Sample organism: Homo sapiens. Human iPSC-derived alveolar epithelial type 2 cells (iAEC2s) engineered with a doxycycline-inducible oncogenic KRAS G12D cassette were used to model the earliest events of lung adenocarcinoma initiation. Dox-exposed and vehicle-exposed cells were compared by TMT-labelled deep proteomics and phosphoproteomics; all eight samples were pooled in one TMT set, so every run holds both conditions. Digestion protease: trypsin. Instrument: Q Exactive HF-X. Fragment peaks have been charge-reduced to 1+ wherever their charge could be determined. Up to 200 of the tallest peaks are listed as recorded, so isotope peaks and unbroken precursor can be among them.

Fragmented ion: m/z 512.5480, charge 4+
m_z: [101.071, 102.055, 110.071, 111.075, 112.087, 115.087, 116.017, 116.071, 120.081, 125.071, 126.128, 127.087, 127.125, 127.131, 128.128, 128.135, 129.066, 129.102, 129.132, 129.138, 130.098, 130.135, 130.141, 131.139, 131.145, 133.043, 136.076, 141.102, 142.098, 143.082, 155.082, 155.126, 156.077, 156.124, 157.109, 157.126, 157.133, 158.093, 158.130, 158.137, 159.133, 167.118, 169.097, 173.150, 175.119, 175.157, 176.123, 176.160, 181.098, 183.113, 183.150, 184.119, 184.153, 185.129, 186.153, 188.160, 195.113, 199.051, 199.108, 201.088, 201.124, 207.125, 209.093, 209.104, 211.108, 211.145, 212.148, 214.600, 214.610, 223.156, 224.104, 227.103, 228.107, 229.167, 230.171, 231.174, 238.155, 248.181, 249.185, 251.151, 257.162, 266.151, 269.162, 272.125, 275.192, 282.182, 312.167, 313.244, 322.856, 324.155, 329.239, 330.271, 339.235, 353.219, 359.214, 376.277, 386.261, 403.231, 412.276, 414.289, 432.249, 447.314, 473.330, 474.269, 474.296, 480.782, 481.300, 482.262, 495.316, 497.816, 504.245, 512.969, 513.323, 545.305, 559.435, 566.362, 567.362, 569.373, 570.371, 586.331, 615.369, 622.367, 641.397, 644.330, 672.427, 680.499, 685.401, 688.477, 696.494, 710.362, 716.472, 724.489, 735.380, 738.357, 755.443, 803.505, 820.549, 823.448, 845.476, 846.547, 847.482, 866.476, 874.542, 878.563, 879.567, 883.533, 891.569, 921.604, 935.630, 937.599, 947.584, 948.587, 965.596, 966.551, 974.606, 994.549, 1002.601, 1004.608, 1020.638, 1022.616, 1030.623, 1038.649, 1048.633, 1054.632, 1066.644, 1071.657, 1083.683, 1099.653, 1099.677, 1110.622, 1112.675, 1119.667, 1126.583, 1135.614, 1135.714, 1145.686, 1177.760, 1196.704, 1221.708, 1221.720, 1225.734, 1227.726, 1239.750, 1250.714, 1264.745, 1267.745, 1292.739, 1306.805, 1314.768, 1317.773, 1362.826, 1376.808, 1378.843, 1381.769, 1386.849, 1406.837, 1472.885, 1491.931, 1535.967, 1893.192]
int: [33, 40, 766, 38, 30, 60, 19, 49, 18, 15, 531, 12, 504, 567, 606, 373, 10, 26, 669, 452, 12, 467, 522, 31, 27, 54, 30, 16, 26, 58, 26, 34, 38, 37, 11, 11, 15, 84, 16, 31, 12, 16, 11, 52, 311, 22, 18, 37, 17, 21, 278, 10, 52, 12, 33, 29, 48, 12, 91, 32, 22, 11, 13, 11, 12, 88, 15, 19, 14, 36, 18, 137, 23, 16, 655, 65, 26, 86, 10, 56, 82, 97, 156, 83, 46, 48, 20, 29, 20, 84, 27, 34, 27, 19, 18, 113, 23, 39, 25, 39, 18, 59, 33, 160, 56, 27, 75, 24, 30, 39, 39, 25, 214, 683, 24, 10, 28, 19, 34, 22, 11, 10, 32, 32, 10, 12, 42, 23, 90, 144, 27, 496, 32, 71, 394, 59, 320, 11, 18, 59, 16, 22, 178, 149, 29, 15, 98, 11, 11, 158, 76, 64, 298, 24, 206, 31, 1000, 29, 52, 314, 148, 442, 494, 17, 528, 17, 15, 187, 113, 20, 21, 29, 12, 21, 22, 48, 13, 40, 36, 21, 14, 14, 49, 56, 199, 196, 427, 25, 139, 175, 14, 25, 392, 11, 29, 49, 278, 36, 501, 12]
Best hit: (tmt)-HK(tmt)PGSTPEPIAAEVR (near certain)
Molecular formula: C85[13C]8H153N23[15N]2O26
Monoisotopic mass: 2046.1628 Da
Backbone bonds with an ion: 9 of 14
Taxon: Homo sapiens
Residues whose order the peaks leave open: H1-K2, P3-G4, P7-E8, P9-I10, E13-V14
Matched peaks:
* 102.055 = immonium E
* 110.071 = immonium H
* 111.075 = immonium H+i
* 112.087 = immonium R-NH3
* 126.128 = reporter
* 127.125 = reporter
* 127.131 = reporter
* 128.128 = reporter
* 128.135 = reporter
* 129.132 = reporter
* 129.138 = reporter
* 130.135 = reporter
* 130.141 = reporter
* 131.139 = reporter
* 131.145 = reporter
* 157.109 = y1-H2O
* 158.093 = y1-NH3
* 175.119 = y1
* 176.123 = y1+i
* 230.171 = cleaved tag
* 231.174 = cleaved tag+i
* 257.162 = y2-NH3
* 272.125 = AAE internal
* 282.182 = PIA internal
* 324.155 = PEP internal
* 339.235 = a1
* 353.219 = PIAA internal
* 403.231 = y3
* 474.269 = y4
* 474.296 = b5-H2O^2
* 482.262 = PIAAE internal
* 545.305 = y5
* 696.494 = a2
* 724.489 = b2
* 755.443 = y7
* 866.476 = y8-H2O
* 878.563 = b4
* 879.567 = b4+i
* 937.599 = a5
* 947.584 = b5-H2O
* 948.587 = b5-H2O+i
* 965.596 = b5
* 1038.649 = a6
* 1048.633 = b6-H2O
* 1066.644 = b6
* 1145.686 = b7-H2O
* 1264.745 = a8
* 1292.739 = b8